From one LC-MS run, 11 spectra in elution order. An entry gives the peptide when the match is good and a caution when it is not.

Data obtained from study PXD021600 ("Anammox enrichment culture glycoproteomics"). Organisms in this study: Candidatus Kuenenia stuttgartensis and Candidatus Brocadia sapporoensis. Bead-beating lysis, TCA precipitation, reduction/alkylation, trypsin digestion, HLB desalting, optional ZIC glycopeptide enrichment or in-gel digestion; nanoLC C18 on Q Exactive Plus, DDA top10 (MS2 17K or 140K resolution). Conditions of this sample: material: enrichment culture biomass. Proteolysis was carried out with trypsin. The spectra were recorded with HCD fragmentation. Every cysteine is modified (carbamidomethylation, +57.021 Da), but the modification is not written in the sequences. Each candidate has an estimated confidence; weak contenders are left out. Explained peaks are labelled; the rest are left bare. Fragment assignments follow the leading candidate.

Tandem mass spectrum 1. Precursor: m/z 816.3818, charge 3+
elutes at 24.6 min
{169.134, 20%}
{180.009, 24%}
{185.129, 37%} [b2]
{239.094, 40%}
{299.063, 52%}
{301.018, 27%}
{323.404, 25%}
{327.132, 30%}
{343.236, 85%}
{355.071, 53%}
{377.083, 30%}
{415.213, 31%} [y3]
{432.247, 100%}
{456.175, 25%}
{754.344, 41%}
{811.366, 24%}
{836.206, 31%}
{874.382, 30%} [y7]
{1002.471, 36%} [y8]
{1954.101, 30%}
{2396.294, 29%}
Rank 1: IAPNDESKTEGDSVKENTDMHK via the M+2 peak - weak, 50%; alternatively IAPN(deam)DESKTEGDSVKENTDMHK via the M+1 peak - very weak, 10%
Deamidation and a 13C precursor both add about 1 Da.
Measured neutral mass: 2446.124 Da (M+2 peak)

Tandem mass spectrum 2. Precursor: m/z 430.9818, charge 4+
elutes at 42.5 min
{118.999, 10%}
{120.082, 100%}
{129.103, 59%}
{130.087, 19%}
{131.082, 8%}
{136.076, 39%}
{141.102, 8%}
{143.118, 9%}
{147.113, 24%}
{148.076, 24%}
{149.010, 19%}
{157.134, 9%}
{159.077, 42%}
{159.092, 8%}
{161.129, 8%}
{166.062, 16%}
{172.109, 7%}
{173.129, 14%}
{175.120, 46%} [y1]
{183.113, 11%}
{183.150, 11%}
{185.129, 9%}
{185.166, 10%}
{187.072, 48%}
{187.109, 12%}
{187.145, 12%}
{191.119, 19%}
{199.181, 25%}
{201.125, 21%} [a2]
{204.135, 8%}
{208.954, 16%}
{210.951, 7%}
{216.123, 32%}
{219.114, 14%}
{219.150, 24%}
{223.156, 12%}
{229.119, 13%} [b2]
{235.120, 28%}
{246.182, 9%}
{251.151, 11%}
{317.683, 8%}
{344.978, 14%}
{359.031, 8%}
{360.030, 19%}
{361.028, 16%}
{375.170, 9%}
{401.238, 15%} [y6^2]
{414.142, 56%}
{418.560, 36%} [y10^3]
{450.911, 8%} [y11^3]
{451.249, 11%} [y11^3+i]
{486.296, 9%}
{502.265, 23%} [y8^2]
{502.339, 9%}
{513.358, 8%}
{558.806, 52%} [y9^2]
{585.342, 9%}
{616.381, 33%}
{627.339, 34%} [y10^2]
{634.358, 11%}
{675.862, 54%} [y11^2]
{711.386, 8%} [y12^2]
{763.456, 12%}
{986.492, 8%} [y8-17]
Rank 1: IDAAPHISDREIVER - very strong, 99%
Chemical formula: C73H121N23O25; Cleavages seen: 8 of 14; Measured neutral mass: 1719.898 Da; Residues whose order the peaks leave open: I1-D2, S8-D9, R10-E14

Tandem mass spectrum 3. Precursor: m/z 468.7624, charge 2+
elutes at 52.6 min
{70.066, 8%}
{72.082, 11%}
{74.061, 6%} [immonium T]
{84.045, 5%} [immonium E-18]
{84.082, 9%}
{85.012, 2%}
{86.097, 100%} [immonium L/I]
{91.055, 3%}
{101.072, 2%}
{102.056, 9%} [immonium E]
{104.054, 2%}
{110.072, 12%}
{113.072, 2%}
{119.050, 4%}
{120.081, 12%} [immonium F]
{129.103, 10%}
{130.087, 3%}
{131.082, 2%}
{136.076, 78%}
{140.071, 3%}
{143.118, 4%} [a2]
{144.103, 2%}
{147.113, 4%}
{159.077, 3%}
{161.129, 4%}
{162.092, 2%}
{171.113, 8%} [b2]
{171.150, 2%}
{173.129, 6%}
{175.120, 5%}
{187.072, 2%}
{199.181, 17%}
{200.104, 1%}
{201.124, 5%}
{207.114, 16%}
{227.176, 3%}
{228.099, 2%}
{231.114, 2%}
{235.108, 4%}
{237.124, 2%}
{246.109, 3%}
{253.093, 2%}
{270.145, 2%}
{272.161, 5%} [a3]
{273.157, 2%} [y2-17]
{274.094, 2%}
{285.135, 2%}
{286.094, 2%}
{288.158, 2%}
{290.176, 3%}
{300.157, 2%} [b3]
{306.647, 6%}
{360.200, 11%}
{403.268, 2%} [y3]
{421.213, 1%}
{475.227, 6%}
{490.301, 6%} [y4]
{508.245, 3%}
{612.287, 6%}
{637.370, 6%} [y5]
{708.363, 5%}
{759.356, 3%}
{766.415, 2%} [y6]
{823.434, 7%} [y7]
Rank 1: LGEFSLTR(me) - very weak, 30%
Measured neutral mass: 935.510 Da

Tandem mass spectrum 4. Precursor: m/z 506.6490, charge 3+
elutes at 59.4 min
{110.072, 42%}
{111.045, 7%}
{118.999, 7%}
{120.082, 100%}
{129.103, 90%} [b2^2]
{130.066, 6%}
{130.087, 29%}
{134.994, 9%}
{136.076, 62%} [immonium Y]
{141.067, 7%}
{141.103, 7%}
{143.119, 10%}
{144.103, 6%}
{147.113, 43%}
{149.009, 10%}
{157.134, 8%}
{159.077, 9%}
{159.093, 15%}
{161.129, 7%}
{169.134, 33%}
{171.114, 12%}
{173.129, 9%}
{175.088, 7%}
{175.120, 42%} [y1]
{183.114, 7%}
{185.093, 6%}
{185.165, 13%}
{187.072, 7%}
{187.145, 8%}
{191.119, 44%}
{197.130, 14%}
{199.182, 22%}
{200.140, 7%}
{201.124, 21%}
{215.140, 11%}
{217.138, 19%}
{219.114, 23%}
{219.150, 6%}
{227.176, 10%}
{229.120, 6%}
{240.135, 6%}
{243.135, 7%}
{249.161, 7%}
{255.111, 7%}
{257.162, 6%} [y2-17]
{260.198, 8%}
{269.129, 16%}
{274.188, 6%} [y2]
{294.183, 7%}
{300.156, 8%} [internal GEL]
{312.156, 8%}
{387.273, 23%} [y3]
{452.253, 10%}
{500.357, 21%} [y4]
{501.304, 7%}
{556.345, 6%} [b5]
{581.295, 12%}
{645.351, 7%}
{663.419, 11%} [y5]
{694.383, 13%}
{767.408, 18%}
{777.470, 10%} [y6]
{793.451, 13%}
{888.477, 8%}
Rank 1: KKGELLANYLLVR via the M+1 peak - very strong, 99%
Chemical formula: C70H121N19O18; Cleavages seen: 8 of 12; From protein: 2,3-bisphosphoglycerate-independent phosphoglycerate mutase 1 (apgM1, Q1Q1J1); Residues: 213-225; Measured neutral mass: 1516.925 Da (M+1 peak); Residues whose order the peaks leave open: G3-L5, L6-A7

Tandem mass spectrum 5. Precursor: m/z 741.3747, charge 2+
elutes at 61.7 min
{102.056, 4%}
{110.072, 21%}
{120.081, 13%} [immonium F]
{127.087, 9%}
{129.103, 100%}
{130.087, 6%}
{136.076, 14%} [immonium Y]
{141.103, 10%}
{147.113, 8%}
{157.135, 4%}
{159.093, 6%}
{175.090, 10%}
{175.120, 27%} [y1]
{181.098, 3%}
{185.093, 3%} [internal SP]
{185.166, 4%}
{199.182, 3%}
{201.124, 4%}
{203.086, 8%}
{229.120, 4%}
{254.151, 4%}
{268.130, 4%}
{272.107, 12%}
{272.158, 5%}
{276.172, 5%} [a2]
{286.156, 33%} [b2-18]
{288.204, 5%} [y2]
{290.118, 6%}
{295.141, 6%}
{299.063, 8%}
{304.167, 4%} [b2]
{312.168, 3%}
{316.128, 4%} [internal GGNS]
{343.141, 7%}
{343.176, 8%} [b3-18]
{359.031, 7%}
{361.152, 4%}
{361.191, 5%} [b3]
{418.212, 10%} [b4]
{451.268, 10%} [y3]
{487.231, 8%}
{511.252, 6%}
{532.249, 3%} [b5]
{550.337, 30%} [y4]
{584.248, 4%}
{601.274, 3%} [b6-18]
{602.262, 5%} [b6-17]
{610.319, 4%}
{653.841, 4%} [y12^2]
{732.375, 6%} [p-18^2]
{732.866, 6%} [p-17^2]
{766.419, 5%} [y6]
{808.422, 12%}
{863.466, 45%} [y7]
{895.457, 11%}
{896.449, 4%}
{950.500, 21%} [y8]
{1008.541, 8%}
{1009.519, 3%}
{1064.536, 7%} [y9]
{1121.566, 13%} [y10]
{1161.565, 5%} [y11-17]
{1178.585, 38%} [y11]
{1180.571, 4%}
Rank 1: (fo)-FKGGNSPTDVYLR - strong, 85%
Chemical formula: C66H100N18O21; Cleavages seen: 11 of 12; From protein: C-type diheme-containing protein (KsCSTR_49500, Q1PVE1); Residues: 208-220; Measured neutral mass: 1480.735 Da; Residues whose order the peaks leave open: T8-D9

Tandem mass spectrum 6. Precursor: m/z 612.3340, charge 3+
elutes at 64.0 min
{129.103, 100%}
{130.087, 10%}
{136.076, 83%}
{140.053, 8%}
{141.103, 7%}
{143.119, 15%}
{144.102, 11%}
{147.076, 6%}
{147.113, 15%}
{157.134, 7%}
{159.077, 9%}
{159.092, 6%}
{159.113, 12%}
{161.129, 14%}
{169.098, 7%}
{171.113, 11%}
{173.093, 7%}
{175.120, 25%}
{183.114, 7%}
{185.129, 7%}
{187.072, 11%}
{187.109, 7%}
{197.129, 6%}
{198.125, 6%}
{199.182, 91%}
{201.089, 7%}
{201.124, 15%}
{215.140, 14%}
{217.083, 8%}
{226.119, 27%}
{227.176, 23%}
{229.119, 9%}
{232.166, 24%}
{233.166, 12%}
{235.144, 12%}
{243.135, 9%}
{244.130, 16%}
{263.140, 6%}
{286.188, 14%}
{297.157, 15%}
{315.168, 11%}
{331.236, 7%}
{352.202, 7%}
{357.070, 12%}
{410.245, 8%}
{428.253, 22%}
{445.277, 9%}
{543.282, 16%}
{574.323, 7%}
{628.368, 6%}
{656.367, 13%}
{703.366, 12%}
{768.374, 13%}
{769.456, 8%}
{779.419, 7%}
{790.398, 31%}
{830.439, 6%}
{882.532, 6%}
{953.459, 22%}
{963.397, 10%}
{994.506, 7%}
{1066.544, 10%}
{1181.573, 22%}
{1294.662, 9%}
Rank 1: no confident match
Measured neutral mass: 1833.980 Da

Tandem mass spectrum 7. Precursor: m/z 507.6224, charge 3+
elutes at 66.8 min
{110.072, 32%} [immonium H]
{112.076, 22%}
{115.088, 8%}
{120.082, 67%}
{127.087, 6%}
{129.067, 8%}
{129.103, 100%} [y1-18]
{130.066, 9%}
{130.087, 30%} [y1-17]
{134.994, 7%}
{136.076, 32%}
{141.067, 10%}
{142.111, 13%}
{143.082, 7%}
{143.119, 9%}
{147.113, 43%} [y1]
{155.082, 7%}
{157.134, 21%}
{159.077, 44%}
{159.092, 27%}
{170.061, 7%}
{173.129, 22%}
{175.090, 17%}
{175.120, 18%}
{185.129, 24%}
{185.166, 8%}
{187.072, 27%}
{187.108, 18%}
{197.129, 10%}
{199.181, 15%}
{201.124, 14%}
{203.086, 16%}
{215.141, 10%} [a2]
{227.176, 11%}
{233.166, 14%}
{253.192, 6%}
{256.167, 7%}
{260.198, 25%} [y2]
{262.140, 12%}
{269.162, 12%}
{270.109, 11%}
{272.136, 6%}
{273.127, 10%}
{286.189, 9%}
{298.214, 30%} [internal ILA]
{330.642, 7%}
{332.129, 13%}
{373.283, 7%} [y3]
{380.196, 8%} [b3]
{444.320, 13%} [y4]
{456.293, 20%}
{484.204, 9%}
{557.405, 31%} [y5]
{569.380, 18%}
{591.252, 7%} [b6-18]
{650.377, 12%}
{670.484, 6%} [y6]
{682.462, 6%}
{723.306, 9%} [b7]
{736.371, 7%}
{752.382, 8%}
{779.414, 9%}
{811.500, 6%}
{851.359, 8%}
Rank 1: ELHGGN(deam)NQILAIIK - moderate, 65%; alternatively ELHGGNN(deam)QILAIIK - very weak, 30%
Positional isomers that this scan does not fully resolve.
From protein: Methyl-accepting chemotaxis protein-like protein (mcp, Q1PXN8); Residues: 349-362; Measured neutral mass: 1519.845 Da

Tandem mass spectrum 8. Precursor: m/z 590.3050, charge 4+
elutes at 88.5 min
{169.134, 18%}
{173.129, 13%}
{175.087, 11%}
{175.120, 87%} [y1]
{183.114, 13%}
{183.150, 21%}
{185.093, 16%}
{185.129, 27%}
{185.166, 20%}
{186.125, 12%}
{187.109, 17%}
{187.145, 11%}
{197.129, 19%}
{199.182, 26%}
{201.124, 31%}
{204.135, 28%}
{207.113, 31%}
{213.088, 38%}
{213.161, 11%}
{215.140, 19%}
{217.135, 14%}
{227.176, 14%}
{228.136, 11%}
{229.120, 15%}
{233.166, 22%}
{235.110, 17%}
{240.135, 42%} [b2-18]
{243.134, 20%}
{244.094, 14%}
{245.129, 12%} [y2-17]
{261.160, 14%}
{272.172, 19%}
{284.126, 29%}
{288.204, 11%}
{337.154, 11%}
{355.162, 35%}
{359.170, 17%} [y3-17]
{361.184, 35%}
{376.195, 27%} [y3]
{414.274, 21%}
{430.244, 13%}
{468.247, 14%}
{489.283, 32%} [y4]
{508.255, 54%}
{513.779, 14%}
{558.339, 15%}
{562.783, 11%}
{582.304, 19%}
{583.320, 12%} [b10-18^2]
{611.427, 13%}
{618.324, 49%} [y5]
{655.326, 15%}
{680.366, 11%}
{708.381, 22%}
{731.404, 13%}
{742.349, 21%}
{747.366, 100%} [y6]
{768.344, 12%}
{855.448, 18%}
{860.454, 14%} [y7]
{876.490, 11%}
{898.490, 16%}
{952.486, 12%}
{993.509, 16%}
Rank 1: EKPLFHNFGIENAIEEINSR via the M+1 peak - moderate, 80%; alternatively EKPLFHN(deam)FGIENAIEEINSR - very weak, 5%
Deamidation and a 13C precursor both add about 1 Da.
From protein: Ribonuclease G (rne, Q1PY04); Residues: 274-293; Measured neutral mass: 2357.191 Da (M+1 peak)

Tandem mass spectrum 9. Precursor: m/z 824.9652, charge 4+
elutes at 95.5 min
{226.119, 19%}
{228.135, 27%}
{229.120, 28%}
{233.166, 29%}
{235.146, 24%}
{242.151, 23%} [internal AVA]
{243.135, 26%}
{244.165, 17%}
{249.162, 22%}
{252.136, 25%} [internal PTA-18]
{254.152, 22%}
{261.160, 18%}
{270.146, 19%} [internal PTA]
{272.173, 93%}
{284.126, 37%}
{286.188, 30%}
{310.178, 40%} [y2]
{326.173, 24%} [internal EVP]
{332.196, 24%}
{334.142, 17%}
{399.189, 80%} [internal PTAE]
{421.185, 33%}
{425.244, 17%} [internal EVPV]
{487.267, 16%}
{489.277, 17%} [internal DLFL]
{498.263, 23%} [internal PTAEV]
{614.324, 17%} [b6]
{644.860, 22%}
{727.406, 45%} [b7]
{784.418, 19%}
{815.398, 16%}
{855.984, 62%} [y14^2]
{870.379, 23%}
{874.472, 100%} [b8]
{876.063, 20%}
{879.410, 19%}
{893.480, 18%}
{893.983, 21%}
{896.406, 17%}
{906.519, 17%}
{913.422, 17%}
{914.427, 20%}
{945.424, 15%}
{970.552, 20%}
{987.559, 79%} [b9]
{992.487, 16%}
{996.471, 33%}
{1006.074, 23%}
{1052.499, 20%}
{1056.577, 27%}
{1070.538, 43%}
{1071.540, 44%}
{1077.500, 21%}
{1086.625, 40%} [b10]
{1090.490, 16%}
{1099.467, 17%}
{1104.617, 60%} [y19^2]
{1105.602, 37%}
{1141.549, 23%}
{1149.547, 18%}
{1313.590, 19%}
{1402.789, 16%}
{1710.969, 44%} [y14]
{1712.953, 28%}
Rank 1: KAVAEDLFLVPTAEVPVTNIHRDEILLYK via the M+3 peak - strong, 90%
Chemical formula: C152H245N37O44; Cleavages seen: 7 of 28; From protein: Serine--tRNA ligase (serS, Q1Q1Q7); Residues: 233-261; Measured neutral mass: 3295.832 Da (M+3 peak); Residues whose order the peaks leave open: K1-D6, P11-V15, P16-L27, Y28-K29

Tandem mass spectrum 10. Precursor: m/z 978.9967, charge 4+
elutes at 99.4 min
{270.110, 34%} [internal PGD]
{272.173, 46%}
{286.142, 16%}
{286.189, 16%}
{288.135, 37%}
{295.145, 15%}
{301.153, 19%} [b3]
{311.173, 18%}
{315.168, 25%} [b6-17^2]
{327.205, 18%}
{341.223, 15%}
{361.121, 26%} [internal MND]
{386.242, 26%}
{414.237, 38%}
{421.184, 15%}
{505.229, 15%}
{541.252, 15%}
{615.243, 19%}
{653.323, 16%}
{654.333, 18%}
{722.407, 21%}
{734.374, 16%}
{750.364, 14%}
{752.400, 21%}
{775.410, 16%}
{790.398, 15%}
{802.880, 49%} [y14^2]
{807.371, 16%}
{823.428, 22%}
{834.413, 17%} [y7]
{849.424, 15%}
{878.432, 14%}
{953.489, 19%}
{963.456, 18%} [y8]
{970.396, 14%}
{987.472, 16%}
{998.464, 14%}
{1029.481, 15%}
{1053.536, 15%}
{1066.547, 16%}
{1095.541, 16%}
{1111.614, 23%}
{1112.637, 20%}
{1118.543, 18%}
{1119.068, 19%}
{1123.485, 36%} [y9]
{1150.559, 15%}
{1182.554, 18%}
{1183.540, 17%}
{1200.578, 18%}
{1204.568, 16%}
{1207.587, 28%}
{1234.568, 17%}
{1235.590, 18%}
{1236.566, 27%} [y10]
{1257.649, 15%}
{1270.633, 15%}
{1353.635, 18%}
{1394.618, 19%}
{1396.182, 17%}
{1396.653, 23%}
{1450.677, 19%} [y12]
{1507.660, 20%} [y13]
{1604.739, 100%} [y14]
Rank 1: DKGVFVMEVWSETPAFKAGILPGDVICEMNDDVIK via the M+3 peak - weak, 60%
Measured neutral mass: 3911.958 Da (M+3 peak)

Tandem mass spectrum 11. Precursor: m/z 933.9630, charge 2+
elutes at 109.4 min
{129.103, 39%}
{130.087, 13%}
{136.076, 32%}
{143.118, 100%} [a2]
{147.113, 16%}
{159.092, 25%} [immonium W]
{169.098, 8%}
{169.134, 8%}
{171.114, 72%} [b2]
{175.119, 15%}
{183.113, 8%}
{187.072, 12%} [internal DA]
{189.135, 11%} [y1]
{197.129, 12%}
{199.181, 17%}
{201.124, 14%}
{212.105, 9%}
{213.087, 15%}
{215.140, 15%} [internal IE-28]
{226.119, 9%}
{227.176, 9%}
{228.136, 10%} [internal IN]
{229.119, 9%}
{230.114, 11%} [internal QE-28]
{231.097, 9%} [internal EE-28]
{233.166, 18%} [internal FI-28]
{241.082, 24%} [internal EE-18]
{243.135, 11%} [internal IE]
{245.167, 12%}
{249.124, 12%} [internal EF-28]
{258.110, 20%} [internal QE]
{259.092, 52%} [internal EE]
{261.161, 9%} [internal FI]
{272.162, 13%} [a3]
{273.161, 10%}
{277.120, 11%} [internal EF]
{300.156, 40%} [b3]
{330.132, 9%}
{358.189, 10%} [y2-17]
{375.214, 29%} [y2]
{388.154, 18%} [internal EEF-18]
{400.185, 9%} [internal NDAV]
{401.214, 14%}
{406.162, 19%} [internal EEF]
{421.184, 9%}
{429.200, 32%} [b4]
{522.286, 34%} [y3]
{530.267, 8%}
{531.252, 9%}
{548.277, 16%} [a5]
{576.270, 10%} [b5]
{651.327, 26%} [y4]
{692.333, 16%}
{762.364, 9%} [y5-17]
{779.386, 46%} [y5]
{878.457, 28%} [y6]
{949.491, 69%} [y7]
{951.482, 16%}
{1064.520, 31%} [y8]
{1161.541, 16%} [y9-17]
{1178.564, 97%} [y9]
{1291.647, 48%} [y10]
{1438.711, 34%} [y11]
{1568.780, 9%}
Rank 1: GIEEFINDAVQEFWR(me) - strong, 85%
Chemical formula: C86H123N21O26; Cleavages seen: 13 of 14; From protein: Putative Na(+)-translocating NADH-quinone reductase subunit C (NqrC, Q1Q256); Residues: 206-220; Measured neutral mass: 1865.911 Da; Residues whose order the peaks leave open: G1-I2